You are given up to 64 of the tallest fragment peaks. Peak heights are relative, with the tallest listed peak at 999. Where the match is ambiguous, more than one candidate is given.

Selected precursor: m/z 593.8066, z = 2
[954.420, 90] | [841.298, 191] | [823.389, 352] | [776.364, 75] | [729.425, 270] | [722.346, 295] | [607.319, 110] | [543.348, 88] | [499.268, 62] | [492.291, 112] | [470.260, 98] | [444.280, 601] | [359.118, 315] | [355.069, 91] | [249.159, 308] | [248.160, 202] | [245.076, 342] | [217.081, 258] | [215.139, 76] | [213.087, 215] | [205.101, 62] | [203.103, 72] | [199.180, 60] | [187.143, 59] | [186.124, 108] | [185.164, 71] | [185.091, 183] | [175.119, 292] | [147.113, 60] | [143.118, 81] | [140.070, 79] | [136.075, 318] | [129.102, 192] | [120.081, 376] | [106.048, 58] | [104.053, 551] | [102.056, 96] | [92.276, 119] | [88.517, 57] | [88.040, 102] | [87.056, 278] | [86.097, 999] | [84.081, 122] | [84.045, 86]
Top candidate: DENVWVPVTK (firm)
Formula: C54H83N13O17
Theoretical neutral mass: 1185.6030 Da
Precursor mass error: -3.7 ppm
Share of listed intensity explained: 36%
Bond coverage: 7 of 9
Residues the ladder does not order: D1-E2, P7-V8
Assignments:
[954.420, 90] = n/a | [841.298, 191] = n/a | [823.389, 352] = n/a | [776.364, 75] = n/a | [729.425, 270] = y6 | [722.346, 295] = n/a | [607.319, 110] = n/a | [543.348, 88] = y5 | [499.268, 62] = int(NVWV) | [492.291, 112] = n/a | [470.260, 98] = n/a | [444.280, 601] = y4 | [359.118, 315] = b3 | [355.069, 91] = n/a | [249.159, 308] = n/a | [248.160, 202] = y2 | [245.076, 342] = b2 | [217.081, 258] = a2 | [215.139, 76] = n/a | [213.087, 215] = n/a | [205.101, 62] = n/a | [203.103, 72] = n/a | [199.180, 60] = n/a | [187.143, 59] = n/a | [186.124, 108] = n/a | [185.164, 71] = n/a | [185.091, 183] = n/a | [175.119, 292] = n/a | [147.113, 60] = y1 | [143.118, 81] = n/a | [140.070, 79] = n/a | [136.075, 318] = n/a | [129.102, 192] = y1-H2O | [120.081, 376] = n/a | [106.048, 58] = n/a | [104.053, 551] = n/a | [102.056, 96] = E immonium | [92.276, 119] = n/a | [88.517, 57] = n/a | [88.040, 102] = a1 | [87.056, 278] = N immonium | [86.097, 999] = n/a | [84.081, 122] = K-NH3 immonium | [84.045, 86] = E-H2O immonium
Probably mixed in: ETMTDDGFLR (2+, m/z 592.77): 175.119 is y1, 492.291 is y4, 607.319 is y5, 722.346 is y6, 823.389 is y7

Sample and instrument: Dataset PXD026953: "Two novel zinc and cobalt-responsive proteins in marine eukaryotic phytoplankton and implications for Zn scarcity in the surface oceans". The sample: organism: Thalassiosira pseudonana; strain: CCMP1335; material: whole cells; treatment: zinc added (no cobalt); time: log phase; medium: EDTA-buffered trace metal seawater medium. Digestion of the proteins employed trypsin. The peptides were measured on Q Exactive.